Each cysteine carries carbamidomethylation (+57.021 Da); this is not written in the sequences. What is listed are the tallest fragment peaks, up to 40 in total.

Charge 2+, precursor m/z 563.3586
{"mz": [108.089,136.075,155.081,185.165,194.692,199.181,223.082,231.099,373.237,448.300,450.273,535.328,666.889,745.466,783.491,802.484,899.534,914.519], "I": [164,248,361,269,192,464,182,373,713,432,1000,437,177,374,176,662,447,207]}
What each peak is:
448.300  y4
535.328  y5
745.466  y7
373.237  y7++
802.484  y8
899.534  y9
450.273  y9++
199.181  a2
155.081  internal PG
Matches:
1) LIPGPLSPVAR[+6.0201] (prob. 99%)
Modified residues: a heavy SILAC label on R11
Monoisotopic mass: 1124.7013 Da
Mass error: +1.2 ppm
Share of listed intensity explained: 71%
Bonds covered: 5 of 10
Protein: Protein PRRC2A (PRRC2A, P48634)
Neutral mass: 1124.703 Da
Residues whose order the peaks leave open: P5-L6, P8-R11

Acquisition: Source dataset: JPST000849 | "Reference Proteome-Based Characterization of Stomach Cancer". organism=Homo sapiens. Quantitative proteomic characterization of stomach (gastric) cancer cell lines using a SILAC-labelled reference proteome as an internal standard. Several gastric cancer cell lines (SNU-1, SNU-5, SNU-16, MKN-45, MKN-74) were analysed with replicates and peptide fractionation. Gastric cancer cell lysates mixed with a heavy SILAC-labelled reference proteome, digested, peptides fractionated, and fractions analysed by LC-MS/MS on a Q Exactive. Experimental condition: strain: MKN-45; material: cells; health: stomach cancer; fraction: fraction 7. Protease used: trypsin. Fragmentation by HCD; spectra measured on Q Exactive.